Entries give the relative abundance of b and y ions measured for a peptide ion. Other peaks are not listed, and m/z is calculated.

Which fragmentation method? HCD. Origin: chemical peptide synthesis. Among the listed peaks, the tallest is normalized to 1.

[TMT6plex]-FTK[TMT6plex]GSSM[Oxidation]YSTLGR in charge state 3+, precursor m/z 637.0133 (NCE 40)
175.1190 / 1.00 y1,
232.1404 / 0.20 y2,
345.2245 / 0.38 y3,
377.2386 / 0.49 b1,
418.2757 / 0.20 b3²⁺,
446.2722 / 0.26 y4,
446.7865 / 0.13 b4²⁺,
478.2863 / 0.21 b2,
490.3025 / 0.30 b5²⁺,
533.3042 / 0.28 y5,
533.8185 / 0.61 b6²⁺,
607.3362 / 0.18 b7²⁺,
688.8679 / 0.05 b8²⁺,
696.3675 / 0.33 y6,
716.3768 / 0.02 y11²⁺,
732.3839 / 0.07 b9²⁺,
766.9006 / 0.05 y12²⁺,
782.9077 / 0.03 b10²⁺,
1213.6652 / 0.05 b7,
1532.7941 / 0.41 y12

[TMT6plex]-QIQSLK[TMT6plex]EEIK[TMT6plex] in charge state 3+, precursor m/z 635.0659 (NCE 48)
245.1835 / 0.02 y2²⁺,
358.2288 / 1.00 b1,
376.2757 / 0.54 y1,
471.3128 / 0.31 b2,
489.3598 / 0.26 y2,
552.8551 / 0.05 y5²⁺,
599.3714 / 0.30 b3,
618.4024 / 0.16 y3,
643.3976 / 0.04 b7²⁺,
652.9131 / 0.05 y7²⁺,
686.4034 / 0.24 b4,
707.9189 / 0.03 b8²⁺,
716.9424 / 0.03 y8²⁺,
747.4450 / 0.14 y4,
773.4844 / 0.05 y9²⁺,
799.4875 / 0.11 b5

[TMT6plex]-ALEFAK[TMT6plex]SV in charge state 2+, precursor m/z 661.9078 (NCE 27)
301.2073 / 0.75 b1,
414.2914 / 0.44 b2,
543.3340 / 0.65 b3,
559.8524 / 1.00 b6²⁺,
562.3762 / 0.26 y3,
603.3683 / 0.70 b7²⁺,
633.4133 / 0.30 y4,
690.4024 / 0.26 b4,
761.4395 / 0.17 b5,
780.4817 / 0.44 y5,
909.5243 / 0.26 y6,
1022.6083 / 0.28 y7

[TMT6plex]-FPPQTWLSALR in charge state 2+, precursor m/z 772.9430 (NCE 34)
175.1190 / 0.12 y1,
359.2401 / 0.01 y3,
377.2386 / 1.00 b1,
446.2722 / 0.03 y4,
474.2914 / 0.05 b2,
536.3009 / 0.09 y9²⁺,
559.3562 / 0.02 y5,
584.8273 / 0.73 y10²⁺,
699.4027 / 0.03 b4,
745.4355 / 0.03 y6,
800.4504 / 0.05 b5,
846.4832 / 0.03 y7,
974.5418 / 0.01 y8,
986.5297 / 0.02 b6,
1071.5946 / 0.08 y9,
1099.6138 / 0.02 b7,
1168.6473 / 0.55 y10,
1186.6458 / 0.01 b8,
1257.6830 / 0.01 b9,
1370.7670 / 0.02 b10

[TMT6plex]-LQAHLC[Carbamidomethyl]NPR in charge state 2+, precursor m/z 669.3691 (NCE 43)
175.1190 / 0.36 y1,
272.1717 / 0.62 y2,
340.2081 / 0.91 b4²⁺,
343.2543 / 0.66 b1,
471.3128 / 1.00 b2,
542.3500 / 0.94 b3,
546.2453 / 0.20 y4,
659.3293 / 0.27 y5,
679.4089 / 0.83 b4,
792.4929 / 0.25 b5,
796.3882 / 0.41 y6,
867.4254 / 0.47 y7,
1066.5665 / 0.16 b7

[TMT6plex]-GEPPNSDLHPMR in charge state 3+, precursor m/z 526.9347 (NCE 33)
175.1190 / 0.14 y1,
270.6392 / 0.20 y4²⁺,
287.1917 / 0.04 b1,
306.1594 / 0.03 y2,
327.1812 / 0.11 y5²⁺,
384.6947 / 0.02 y6²⁺,
403.2122 / 1.00 y3,
416.2343 / 0.79 b2,
428.2107 / 0.04 y7²⁺,
513.2870 / 0.41 b3,
533.7585 / 0.02 y9²⁺,
540.2711 / 0.31 y4,
582.2849 / 0.09 y10²⁺,
588.7960 / 0.06 b9²⁺,
653.3552 / 0.17 y5,
724.3827 / 0.08 b5,
768.3821 / 0.09 y6,
811.4147 / 0.02 b6,
855.4141 / 0.11 y7,
926.4417 / 0.28 b7,
969.4571 / 0.08 y8,
1039.5258 / 0.13 b8,
1066.5099 / 0.03 y9

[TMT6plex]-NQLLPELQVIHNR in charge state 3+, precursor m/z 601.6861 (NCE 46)
175.1190 / 0.12 y1,
213.6140 / 0.03 y3²⁺,
289.1619 / 0.07 y2,
344.2131 / 0.30 b1,
426.2208 / 0.11 y3,
472.2717 / 1.00 b2,
539.3049 / 0.13 y4,
585.3558 / 0.50 b3,
638.3733 / 0.09 y5,
698.4398 / 0.22 b4,
766.4318 / 0.06 y6,
879.5159 / 0.05 y7,
924.5352 / 0.04 b6,
1008.5585 / 0.02 y8,
1105.6113 / 0.04 y9

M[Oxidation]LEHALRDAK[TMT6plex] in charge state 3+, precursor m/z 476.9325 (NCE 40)
261.1267 / 0.12 b2,
359.7241 / 0.06 y4²⁺,
376.2757 / 0.41 y1,
390.1693 / 0.13 b3,
416.2661 / 0.20 y5²⁺,
447.3128 / 0.36 y2,
451.7847 / 0.77 y6²⁺,
520.3141 / 1.00 y7²⁺,
562.3398 / 0.29 y3,
584.8354 / 0.58 y8²⁺,
641.3774 / 0.21 y9²⁺

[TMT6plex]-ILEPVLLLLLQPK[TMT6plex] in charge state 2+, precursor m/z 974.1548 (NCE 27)
343.2543 / 0.18 b1,
376.2757 / 0.03 y1,
456.3383 / 0.14 b2,
473.3285 / 1.00 y2,
585.3809 / 0.58 b3,
601.3871 / 0.23 y3,
682.4337 / 0.02 b4,
714.4711 / 0.14 y4,
781.5021 / 0.07 b5,
827.5552 / 0.11 y5,
894.5862 / 0.10 b6,
940.6393 / 0.08 y6,
1007.6702 / 0.11 b7,
1053.7234 / 0.06 y7,
1120.7543 / 0.11 b8,
1166.8074 / 0.03 y8,
1233.8384 / 0.12 b9,
1346.9225 / 0.12 b10,
1362.9286 / 0.20 y10,
1474.9810 / 0.18 b11,
1491.9712 / 0.04 y11,
1605.0552 / 0.05 y12

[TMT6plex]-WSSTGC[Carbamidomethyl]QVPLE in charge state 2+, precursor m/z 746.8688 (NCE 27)
148.0604 / 0.01 y1,
261.1445 / 0.11 y2,
358.1973 / 1.00 y3,
416.2495 / 0.02 b1,
457.2657 / 0.03 y4,
503.2816 / 0.03 b2,
590.3136 / 0.02 b3,
691.3613 / 0.06 b4,
748.3827 / 0.07 b5,
908.4134 / 0.05 b6,
1036.4719 / 0.28 b7,
1135.5404 / 0.66 b8

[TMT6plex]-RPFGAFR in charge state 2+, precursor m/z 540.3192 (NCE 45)
175.1190 / 1.00 y1,
322.1874 / 0.07 y2,
344.2106 / 0.05 b4²⁺,
347.6872 / 0.04 y6²⁺,
379.7292 / 0.05 b5²⁺,
386.2713 / 0.27 b1,
450.2459 / 0.11 y4,
597.3143 / 0.09 y5,
687.4139 / 0.06 b4,
694.3671 / 0.74 y6,
758.4510 / 0.06 b5

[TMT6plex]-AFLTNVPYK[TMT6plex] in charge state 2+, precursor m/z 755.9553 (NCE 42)
301.2073 / 1.00 b1,
376.2757 / 0.62 y1,
448.2757 / 0.78 b2,
539.3391 / 0.14 y2,
561.3598 / 0.35 b3,
636.3918 / 0.89 y3,
662.4075 / 0.26 b4,
735.4603 / 0.07 y4,
776.4504 / 0.44 b5,
849.5032 / 0.03 y5,
875.5188 / 0.10 b6,
950.5508 / 0.04 y6,
1063.6349 / 0.01 y7

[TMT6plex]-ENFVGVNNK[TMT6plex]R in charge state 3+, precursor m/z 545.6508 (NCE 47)
175.1190 / 0.63 y1,
266.6920 / 0.04 y2²⁺,
359.2128 / 0.36 b1,
380.7350 / 0.04 y4²⁺,
458.7799 / 0.07 y6²⁺,
473.2557 / 1.00 b2,
508.3141 / 0.06 y7²⁺,
581.8483 / 0.05 y8²⁺,
620.3242 / 0.76 b3,
638.8698 / 0.06 y9²⁺,
646.4198 / 0.03 y3,
719.3926 / 0.21 b4,
760.4627 / 0.10 y4,
776.4140 / 0.39 b5,
859.5311 / 0.05 y5,
875.4824 / 0.08 b6,
916.5526 / 0.25 y6,
989.5254 / 0.05 b7,
1015.6210 / 0.05 y7,
1103.5682 / 0.03 b8